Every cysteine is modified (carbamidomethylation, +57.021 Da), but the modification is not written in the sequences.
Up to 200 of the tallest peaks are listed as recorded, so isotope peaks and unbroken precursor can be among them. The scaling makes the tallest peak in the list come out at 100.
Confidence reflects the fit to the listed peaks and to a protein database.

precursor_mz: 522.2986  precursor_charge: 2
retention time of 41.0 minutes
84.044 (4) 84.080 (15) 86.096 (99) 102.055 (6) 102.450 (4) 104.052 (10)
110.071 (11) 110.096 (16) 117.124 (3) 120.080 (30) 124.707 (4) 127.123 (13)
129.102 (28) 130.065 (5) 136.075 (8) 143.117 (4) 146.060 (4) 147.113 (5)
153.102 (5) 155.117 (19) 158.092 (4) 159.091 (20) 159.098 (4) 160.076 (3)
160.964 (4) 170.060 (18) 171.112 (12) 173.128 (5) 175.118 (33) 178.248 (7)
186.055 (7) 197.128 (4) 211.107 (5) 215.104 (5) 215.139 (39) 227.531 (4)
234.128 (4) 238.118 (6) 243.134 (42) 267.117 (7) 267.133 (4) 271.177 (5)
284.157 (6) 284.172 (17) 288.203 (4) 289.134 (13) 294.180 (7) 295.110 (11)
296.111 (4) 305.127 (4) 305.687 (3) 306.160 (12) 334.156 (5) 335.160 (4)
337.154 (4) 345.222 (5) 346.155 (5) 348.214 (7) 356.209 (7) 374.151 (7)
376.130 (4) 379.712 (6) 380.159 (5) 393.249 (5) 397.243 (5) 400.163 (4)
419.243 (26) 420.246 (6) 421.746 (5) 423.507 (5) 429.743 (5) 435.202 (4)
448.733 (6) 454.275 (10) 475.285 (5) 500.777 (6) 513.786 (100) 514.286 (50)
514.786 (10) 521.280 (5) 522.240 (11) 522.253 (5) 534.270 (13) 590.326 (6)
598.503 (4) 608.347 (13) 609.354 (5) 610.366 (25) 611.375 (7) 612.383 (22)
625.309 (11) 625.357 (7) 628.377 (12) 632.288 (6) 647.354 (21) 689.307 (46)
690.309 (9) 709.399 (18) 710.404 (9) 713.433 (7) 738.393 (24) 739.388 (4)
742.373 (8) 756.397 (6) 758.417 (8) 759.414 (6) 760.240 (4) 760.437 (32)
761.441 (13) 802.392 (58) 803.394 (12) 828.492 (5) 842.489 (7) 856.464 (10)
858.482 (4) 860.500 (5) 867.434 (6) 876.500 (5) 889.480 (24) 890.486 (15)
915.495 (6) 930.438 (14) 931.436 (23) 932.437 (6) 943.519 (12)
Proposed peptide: (+26)-KEIIDMLR (85%) / another sequence or form (15%)
Mods: an acetaldehyde adduct on the N-terminus
Mass error: -1.8 ppm
Explained intensity: 37%
Cleavages seen: 7 of 7
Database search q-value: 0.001
Protein match: 2-amino-3-ketobutyrate coenzyme A ligase (kbl, A0A2G9II59)
Protein's organism: Prevotella intermedia
Order not shown by the fragments: none
Explained peaks: 175.118 y(1), 288.203 y(2), 419.243 y(3), 534.270 y(4), 647.354 y(5), 760.437 y(6), 889.480 y(7), 155.117 b(1), 284.157 b(2), 397.243 b(3), 625.357 b(5), 756.397 b(6), 158.092 y(1)-NH3, 271.177 y(2)-NH3, 267.133 b(2)-NH3, 127.123 a(1), 513.786 precursor-NH3++, 84.044 imm(E-H2O), 84.080 imm(K-NH3), 86.096 imm(L/I), 102.055 imm(E), 104.052 imm(M), 420.246 y(3) iso1, 514.286 precursor-NH3++ iso1, 514.786 precursor-NH3++ iso2, 761.441 y(6) iso1, 890.486 y(7) iso1

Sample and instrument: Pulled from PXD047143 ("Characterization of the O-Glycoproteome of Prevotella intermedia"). Origin (species): Prevotella intermedia ATCC 25611 = DSM 20706. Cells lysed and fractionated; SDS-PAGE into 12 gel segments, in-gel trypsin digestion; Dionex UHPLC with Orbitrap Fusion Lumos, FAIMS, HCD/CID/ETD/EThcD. Sample conditions: strain: ATCC 25611. The protease here was trypsin. MS used: Orbitrap Fusion Lumos.